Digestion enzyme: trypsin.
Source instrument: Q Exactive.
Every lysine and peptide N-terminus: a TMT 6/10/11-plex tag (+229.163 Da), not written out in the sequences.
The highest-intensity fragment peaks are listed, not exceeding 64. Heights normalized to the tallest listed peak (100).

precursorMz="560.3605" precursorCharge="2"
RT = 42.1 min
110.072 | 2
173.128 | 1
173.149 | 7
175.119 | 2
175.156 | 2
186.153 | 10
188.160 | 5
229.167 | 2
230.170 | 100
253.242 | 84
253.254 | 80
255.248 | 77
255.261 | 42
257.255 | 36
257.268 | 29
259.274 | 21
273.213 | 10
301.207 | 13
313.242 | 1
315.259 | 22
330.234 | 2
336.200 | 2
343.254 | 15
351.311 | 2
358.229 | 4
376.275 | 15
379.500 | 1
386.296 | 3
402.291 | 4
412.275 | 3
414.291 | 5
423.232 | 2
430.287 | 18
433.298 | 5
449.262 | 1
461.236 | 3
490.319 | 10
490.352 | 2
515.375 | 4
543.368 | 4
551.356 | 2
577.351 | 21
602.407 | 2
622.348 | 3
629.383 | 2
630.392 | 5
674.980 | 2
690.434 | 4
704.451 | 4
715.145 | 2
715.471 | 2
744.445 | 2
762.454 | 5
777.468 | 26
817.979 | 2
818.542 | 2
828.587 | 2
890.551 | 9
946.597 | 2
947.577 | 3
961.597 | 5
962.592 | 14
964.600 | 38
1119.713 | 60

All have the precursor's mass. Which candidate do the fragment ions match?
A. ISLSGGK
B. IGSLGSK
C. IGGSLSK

Selected: A, ISLSGGK. Compare the matched b and y ions: 10 for A, 4 for B and 4 for C.

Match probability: 99%
Ion assignments: y1 (376.275), y2 (433.298), y3 (490.319), y4 (577.351), y5 (690.434), y6 (777.468), b1 (343.254), b2 (430.287), b3 (543.368), b6 (744.445), b2-H2O (412.275), a1 (315.259), a2 (402.291), a3 (515.375), prec-H2O++ (551.356), prec (1119.713), tag ion (230.170)